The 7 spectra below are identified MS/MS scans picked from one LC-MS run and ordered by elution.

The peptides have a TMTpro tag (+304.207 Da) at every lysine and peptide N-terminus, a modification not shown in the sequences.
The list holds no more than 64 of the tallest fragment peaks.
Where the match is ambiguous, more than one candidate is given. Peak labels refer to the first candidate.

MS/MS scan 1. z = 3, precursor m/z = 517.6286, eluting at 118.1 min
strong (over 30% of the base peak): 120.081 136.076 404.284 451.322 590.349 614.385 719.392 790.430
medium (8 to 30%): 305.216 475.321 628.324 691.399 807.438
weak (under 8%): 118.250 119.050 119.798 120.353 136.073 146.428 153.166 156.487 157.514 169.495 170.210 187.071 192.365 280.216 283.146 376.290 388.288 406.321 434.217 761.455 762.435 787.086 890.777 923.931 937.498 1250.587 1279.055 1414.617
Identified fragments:
* 120.081 = imm(F)
* 136.076 = imm(Y)
* 187.071 = int. AD
* 305.216 = cleaved tag
* 376.290 = a1
* 404.284 = b1
* 451.322 = y1
* 475.321 = b2
* 590.349 = b3
* 614.385 = y2
* 691.399 = a4
* 719.392 = b4
* 761.455 = y3
* 762.435 = a5
* 790.430 = b5
* 937.498 = b6
Sequences that fit: {"VADEAFYK": "99%"}

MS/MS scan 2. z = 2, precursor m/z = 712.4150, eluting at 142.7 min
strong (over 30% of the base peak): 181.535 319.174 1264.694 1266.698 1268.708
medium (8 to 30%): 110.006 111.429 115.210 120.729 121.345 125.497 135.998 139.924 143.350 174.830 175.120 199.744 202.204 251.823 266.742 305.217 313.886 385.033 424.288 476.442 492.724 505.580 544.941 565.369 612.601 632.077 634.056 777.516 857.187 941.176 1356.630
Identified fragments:
* 175.120 = y1
* 305.217 = cleaved tag
* 319.174 = y3
* 424.288 = a1
* 565.369 = b2
* 777.516 = b4
Sequences that fit: {"FIVLAQEGSR": "90%"}

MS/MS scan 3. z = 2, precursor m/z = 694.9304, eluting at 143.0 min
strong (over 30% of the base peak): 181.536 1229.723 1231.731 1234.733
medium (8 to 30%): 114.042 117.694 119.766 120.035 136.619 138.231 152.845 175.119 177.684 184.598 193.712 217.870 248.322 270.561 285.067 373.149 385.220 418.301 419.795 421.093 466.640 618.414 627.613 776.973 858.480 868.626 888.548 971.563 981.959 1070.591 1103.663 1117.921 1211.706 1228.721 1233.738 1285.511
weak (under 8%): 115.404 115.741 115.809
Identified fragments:
* 175.119 = y1
* 385.220 = y3-17
* 418.301 = b1
* 618.414 = b3
* 858.480 = y8
* 888.548 = b6
* 971.563 = y9
Sequences that fit: {"ILSVNGVNLR": "99%"}

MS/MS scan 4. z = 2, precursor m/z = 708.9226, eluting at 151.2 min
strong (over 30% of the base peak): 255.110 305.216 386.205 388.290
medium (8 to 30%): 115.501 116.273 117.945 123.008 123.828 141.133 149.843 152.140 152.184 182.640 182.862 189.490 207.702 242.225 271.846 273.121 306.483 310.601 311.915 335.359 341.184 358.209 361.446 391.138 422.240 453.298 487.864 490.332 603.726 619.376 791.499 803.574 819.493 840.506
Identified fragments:
* 305.216 = cleaved tag
* 490.332 = a2
* 619.376 = b3
* 791.499 = a5
* 819.493 = b5
Sequences that fit: {"VNTLSM[+15.9949]K": "90%"}

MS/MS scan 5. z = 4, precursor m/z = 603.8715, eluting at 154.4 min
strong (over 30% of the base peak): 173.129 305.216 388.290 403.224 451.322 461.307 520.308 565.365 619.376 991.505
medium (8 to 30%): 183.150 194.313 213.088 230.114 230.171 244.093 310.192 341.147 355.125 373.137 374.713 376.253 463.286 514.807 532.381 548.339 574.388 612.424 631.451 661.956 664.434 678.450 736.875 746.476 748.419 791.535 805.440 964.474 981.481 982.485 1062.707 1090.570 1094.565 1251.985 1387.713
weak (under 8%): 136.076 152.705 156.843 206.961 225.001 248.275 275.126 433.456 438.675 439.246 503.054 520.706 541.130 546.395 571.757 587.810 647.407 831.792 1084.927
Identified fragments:
* 244.093 = int. GAD
* 305.216 = cleaved tag
* 373.137 = int. EGAD
* 376.253 = b1
* 451.322 = y1
* 463.286 = b2
* 520.308 = b3
* 532.381 = int. VK
* 546.395 = int. KL
* 548.339 = y2-17
* 565.365 = y2
* 612.424 = y5^2+
* 619.376 = b4
* 631.451 = int. VVK
* 661.956 = y6^2+
* 678.450 = y3
* 746.476 = int. DVVK
* 748.419 = b5
* 791.535 = y4
* 805.440 = b6
* 991.505 = b8
* 1090.570 = b9
Sequences that fit: {"ASGVEGADVVKLLNK": "99%"}

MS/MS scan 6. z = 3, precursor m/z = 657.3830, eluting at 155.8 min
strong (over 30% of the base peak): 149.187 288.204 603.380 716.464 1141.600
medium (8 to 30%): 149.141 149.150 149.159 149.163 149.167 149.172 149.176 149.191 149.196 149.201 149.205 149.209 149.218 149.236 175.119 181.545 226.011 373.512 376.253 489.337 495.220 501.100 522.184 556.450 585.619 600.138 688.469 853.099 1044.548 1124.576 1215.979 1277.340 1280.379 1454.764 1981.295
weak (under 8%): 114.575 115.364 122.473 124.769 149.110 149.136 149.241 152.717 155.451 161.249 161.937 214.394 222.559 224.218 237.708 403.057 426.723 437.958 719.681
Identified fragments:
* 175.119 = y1
* 288.204 = y2
* 376.253 = b1
* 489.337 = b2
* 603.380 = b3
* 688.469 = a4
* 716.464 = b4
* 1044.548 = y9
* 1124.576 = y10-17
* 1141.600 = y10
Sequences that fit: {"AINLLPANTQINDIR": "99%"}

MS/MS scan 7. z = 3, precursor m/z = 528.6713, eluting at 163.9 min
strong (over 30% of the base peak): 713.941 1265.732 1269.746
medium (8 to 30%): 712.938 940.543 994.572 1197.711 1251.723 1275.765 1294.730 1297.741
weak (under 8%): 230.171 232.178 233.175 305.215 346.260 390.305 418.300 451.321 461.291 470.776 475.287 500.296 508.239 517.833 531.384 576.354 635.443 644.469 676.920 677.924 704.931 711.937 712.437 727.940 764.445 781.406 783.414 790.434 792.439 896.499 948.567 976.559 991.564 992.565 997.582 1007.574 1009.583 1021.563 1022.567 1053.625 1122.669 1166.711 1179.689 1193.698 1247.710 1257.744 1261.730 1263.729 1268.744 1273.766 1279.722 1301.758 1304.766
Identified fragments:
* 305.215 = cleaved tag
* 390.305 = a1
* 418.300 = b1
* 451.321 = y1
* 470.776 = y5^2+
* 531.384 = b2
* 644.469 = b3
* 940.543 = y5
* 1053.625 = y6
* 1166.711 = y7
Sequences that fit: {"LLLDNFLK": "85%", "anything else": "15%"}

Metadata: The biological source of the sample is Mus musculus. Cortex synaptic (Triton-insoluble) fraction; urea/thiourea extraction, barocycler trypsin digestion, TMTpro 16plex labelling, high-pH reversed-phase fractionation with concatenation; nanoLC C18 on Orbitrap Eclipse with FAIMS (CV -45/-60/-75), HCD MS2. Conditions of this sample: strain: Ts65Dn x B6C3F1 offspring; material: cerebral cortex synaptic fraction; extract: Triton-insoluble synaptic fraction. Enzymatic digestion was performed using trypsin.